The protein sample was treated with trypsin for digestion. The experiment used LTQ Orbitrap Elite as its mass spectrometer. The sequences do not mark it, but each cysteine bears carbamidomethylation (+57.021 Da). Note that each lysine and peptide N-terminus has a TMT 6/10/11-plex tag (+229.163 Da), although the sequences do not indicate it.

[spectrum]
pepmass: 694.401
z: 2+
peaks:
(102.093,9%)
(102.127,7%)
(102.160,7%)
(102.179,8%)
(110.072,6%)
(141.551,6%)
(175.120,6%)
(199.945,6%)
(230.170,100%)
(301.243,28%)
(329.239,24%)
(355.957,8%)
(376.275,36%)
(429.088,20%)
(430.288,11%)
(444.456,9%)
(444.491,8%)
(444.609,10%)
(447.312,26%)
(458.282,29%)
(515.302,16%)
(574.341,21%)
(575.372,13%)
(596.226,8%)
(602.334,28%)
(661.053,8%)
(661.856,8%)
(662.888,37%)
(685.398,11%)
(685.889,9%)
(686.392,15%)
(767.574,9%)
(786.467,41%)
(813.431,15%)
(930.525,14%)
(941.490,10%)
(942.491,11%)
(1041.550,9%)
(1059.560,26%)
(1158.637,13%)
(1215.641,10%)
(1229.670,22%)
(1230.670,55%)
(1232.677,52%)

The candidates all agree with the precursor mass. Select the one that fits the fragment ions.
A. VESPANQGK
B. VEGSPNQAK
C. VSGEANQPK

B fits best. How many b and y ions match? 5 for A, 12 for B and 5 for C.

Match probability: 0.99
Peaks accounted for:
376.275 y_1 +K
447.312 y_2 +A
575.372 y_3 +Q
786.467 y_5 +PN
930.525 y_7 +GS
1059.560 y_8 +E
329.239 b_1 +V
458.282 b_2 +E
515.302 b_3 +G
602.334 b_4 +S
813.431 b_6 +PN
941.490 b_7 +Q
1041.550 y_8-H2O
301.243 a_1
430.288 a_2
574.341 a_4
685.398 p-H2O++
685.889 p-NH3++
230.170 intact tag
942.491 b_7 13C